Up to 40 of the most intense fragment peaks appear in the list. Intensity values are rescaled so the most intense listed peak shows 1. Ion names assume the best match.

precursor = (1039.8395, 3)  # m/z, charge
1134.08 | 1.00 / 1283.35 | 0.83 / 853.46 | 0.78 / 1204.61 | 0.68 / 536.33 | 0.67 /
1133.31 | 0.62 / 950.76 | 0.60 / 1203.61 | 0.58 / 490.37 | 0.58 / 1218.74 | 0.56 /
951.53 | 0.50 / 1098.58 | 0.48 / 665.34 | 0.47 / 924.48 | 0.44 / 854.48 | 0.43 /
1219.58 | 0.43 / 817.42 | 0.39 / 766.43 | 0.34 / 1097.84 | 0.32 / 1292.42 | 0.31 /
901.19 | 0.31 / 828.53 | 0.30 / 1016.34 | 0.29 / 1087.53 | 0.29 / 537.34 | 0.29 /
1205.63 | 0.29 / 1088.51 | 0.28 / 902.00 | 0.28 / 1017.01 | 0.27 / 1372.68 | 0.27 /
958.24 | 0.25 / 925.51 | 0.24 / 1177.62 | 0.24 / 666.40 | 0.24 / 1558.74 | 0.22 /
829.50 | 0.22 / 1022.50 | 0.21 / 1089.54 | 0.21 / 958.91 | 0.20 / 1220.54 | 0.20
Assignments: y2 +C[Carbamidomethyl]K[TMT6plex] at 536.33; y3 +E at 665.34; y4 +T at 766.43; y5 +S at 853.46; y6 +A at 924.48; y7 +Y at 1087.53; y16^2 at 958.24; b2 +[TMT6plex]-FL at 490.37; b5 +PLQ at 828.53; b8 +SQC[Carbamidomethyl] at 1203.61; b15^2 at 901.19; b16^2 +V at 950.76; b17^2 +M at 1016.34; b18^2 +Y at 1097.84; b19^2 +A at 1133.31; y2 isotope at 537.34; y3 isotope at 666.40; y5 isotope at 854.48; y6 isotope at 925.51
Proposed sequence: [TMT6plex]-FLPLQSQC[Carbamidomethyl]PEGAGDAVMYASTEC[Carbamidomethyl]K[TMT6plex] - very likely
Modifications: a TMT 6/10/11-plex tag on the N-terminus, carbamidomethylation on C8, carbamidomethylation on C23 and a TMT 6/10/11-plex tag on K24 | Formula: C129[13C]8H215N31[15N]2O43S3 | Mass error: -1.8 ppm | Share of listed intensity explained: 50% | Bonds covered: 11 of 23 | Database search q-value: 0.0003 | Protein's organism: Homo sapiens

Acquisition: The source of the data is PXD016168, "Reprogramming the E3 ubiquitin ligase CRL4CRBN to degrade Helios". The sample analysed here came from Homo sapiens. The sample: run type: fraction series; strain: Jurkat; material: cells; health: T-cell acute lymphoblastic leukemia cell line; time: 4 hours; tmt channels: vehicle (DMSO) x3, ALV1 1 µM, ALV2 1 µM; fraction: 3. Digestion: trypsin. MS/MS on Orbitrap Fusion Lumos, fragmentation by CID. Fragment m/z values are accurate only to about 0.5.